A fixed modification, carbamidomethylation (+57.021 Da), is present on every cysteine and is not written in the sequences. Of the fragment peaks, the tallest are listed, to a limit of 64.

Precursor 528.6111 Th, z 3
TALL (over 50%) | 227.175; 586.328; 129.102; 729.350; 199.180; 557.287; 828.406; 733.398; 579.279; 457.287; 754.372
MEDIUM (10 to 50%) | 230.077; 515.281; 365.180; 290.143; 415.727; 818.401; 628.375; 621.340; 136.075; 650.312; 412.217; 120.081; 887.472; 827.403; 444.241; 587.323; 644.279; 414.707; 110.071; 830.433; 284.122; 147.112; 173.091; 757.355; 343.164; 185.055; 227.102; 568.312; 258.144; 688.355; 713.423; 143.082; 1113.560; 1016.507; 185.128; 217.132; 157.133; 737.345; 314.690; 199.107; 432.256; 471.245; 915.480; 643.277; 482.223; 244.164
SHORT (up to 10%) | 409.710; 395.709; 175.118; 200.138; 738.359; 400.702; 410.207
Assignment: DNLKPEGPFEGRPK
Conf.: firm
Modifications: none
Calculated mass: 1582.8104 Da
Matched intensity: 42%
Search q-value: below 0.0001
Peak identities: y1 147.11 | y2 244.16 | y4 457.29 | y5 586.33 | y6 733.40 | y7++ 415.73 | y8 887.47 | y8++ 444.24 | y9 1016.51 | y10 1113.56 | y10++ 557.29 | y11++ 621.34 | b2 230.08 | b3 343.16 | b5 568.31 | b7 754.37 | y1-H2O 129.10 | b7-NH3 737.35 | int PEG 284.12 | int KPEG 412.22 | imm(F) 120.08

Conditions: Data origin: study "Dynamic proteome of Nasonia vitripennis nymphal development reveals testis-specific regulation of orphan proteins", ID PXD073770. Organism of origin: Nasonia vitripennis. The digestion used trypsin. The experiment used Q Exactive HF as its mass spectrometer.